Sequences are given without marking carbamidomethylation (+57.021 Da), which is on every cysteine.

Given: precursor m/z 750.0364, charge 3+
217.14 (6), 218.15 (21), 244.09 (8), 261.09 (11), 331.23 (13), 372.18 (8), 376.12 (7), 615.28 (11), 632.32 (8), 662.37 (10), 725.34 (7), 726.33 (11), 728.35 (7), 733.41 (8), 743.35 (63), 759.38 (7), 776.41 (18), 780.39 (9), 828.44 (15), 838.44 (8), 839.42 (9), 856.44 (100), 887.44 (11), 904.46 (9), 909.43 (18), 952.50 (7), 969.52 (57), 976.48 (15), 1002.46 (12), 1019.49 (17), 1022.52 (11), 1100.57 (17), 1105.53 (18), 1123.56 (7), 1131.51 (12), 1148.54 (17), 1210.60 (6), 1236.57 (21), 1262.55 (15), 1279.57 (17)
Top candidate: KLEEDQIIMEDQNCK[Carbamyl]LAK (90%)
PTMs: carbamylation on K15; Formula: C93H158N26O34S2; Calculated monoisotopic mass: 2247.0875 Da; Mass error: -0.1 ppm; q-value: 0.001; Source protein: Myosin-9 (MYH9, Q258K2); Position in protein: 975-992; Protein's organism: Canis lupus; Order taken from the database: K1-Q6, C14-K15, A17-K18
Ions assigned:
- b7, 856.44
- b6, 743.35
- b8, 969.52
- y2, 218.15
- y6, 776.41
- y9, 1148.54
- y10, 1279.57
- b9, 1100.57
- y8, 1019.49
- y10-NH3, 1262.55
- a7, 828.44
- y3, 331.23
- y9-NH3, 1131.51
- y8-NH3, 1002.46
- b6-NH3, 726.33
- y7-NH3, 887.44
- internal-ME, 261.09
- y5, 662.37
- b7-NH3, 839.42
- y7, 904.46
- b6²⁺, 372.18
- internal-DQ, 244.09
- b7-H2O, 838.44
- internal-MED, 376.12
- b8-NH3, 952.50
- y6-NH3, 759.38
- b6-H2O, 725.34

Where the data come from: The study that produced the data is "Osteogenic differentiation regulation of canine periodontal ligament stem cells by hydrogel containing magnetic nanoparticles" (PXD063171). The biological material was derived from Canis lupus lupus. Recorded for this sample: material: periodontal ligament stem cells. Cleavage enzyme: trypsin. MS used: Q Exactive.